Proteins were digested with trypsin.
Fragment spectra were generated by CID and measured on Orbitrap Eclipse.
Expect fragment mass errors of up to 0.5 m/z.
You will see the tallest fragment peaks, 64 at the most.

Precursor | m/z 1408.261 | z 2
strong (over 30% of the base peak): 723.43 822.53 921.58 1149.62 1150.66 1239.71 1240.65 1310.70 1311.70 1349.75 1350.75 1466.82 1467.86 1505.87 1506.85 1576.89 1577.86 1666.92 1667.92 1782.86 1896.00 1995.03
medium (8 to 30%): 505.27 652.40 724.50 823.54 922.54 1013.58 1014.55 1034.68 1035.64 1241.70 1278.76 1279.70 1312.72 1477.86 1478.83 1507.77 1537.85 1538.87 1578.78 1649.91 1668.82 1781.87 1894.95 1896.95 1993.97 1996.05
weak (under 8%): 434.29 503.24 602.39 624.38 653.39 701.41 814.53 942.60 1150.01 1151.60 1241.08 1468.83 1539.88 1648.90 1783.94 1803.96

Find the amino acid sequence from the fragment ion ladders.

The 2+ precursor ion, m/z 1408.261, has neutral mass 2814.507 Da.

y ladder as read from the C-terminus, with water plus a proton (19.018) as the base:
y 503.24: +484.22 = an unassigned stretch
y 602.39: +99.15 = V
y 701.41: +99.02 = V
y 814.53: +113.12 = L/I
y 942.60: +128.07 = Q
y 1013.58: +70.98 = A
y 1239.71: +226.13 = a gap (could be E + P, or L/I + L/I, in either order)
y 1310.70: +70.99 = A
y 1466.82: +156.12 = a gap (could be R, or G + V, in either order)
y 1537.85: +71.03 = A
y 1666.92: +129.07 = E
y 1781.87: +114.95 = D
y 1894.95: +113.08 = L/I
y 1993.97: +99.02 = V
Whole peptide (MH+) minus the last y ion: 821.54 = an unassigned stretch

The b-ion series, read from the N-terminus, with a start of 1.007 (one proton):
b1 434.29: +433.28 = E with the terminal +304.21
b2 505.27: +70.98 = A
b3 652.40: +147.13 = F
b4 723.43: +71.03 = A
b5 822.53: +99.10 = V
b6 921.58: +99.05 = V
b7 1034.68: +113.10 = L/I
b8 1149.62: +114.94 = D
b9 1278.76: +129.14 = E
b10 1349.75: +70.99 = A
b 1505.87: +156.12 = a gap (could be R, or G + V, in either order)
b 1576.89: +71.02 = A

These steps get as far as (+304.21)-EAFAVVLDEA{156.12}A{226.13}AQLVV{484.22}, leaving the gaps open. L stands for leucine or isoleucine, which have the same mass.

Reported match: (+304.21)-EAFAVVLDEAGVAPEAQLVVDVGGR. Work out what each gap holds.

156.12: GV, 156.090 by calculation
226.13: PE, 226.095 by calculation
484.22: DVGGR, 484.239 by calculation
Whole peptide: calculated 2814.509 Da, measured 2814.507.

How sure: 99%
Annotated peaks: 434.29 b1; 503.24 y5; 505.27 b2; 602.39 y6; 624.38 a3; 652.40 b3; 653.39 b3 13C; 701.41 y7; 723.43 b4; 724.50 b4 13C; 814.53 y8; 822.53 b5; 823.54 b5 13C; 921.58 b6; 922.54 b6 13C; 942.60 y9; 1013.58 y10; 1014.55 y10 13C; 1034.68 b7; 1035.64 b7 13C; 1149.62 b8; 1239.71 y12; 1240.65 y12 13C; 1278.76 b9; 1279.70 b9 13C; 1310.70 y13; 1349.75 b10; 1350.75 b10 13C; 1466.82 y15; 1477.86 a12; 1505.87 b12; 1506.85 b12 13C; 1537.85 y16; 1576.89 b13; 1648.90 y17-H2O; 1649.91 y17-NH3; 1666.92 y17; 1781.87 y18; 1894.95 y19; 1993.97 y20